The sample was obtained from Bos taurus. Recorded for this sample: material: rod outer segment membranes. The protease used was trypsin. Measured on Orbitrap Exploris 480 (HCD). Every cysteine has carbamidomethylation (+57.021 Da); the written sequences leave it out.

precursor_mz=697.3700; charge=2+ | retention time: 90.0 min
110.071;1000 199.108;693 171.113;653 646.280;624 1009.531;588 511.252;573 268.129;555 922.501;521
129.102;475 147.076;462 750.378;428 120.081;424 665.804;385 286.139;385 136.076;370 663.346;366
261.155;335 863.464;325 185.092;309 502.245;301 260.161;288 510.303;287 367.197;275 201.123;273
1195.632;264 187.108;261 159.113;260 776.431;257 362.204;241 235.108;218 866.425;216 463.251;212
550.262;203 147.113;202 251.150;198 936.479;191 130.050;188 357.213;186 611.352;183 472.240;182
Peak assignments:
y1 +Q 147.08
y2 +L 260.16
y4 +HL 510.30
y5 +T 611.35
y8 +PDV 922.50
y9 +S 1009.53
y11 +SV 1195.63
b2 +TP 199.11
b3 +S 286.14
b5 +VS 472.24
b10(2+) 511.25
y1-NH3 130.05
b3-H2O 268.13
b4-H2O 367.20
b9-H2O 866.43
b10-H2O(2+) 502.25
a2 171.11
int(SV-CO) 159.11
int(PS) 185.09
int(SV) 187.11
int(VT) 201.12
int(HL) 251.15
int(PDVTH) 550.26
int(PDVTHL) 663.35
imm. H 110.07
What it could be: {"TPSVSPDVTHLLQ": "high"}
Formula: C61H100N16O21
Precursor error: +0.4 ppm
Share of listed intensity explained: 66%
Backbone bonds with an ion: 9 of 12
Precursor neutral mass: 1392.725 Da
Residues the ladder does not order: T1-P2, P6-V8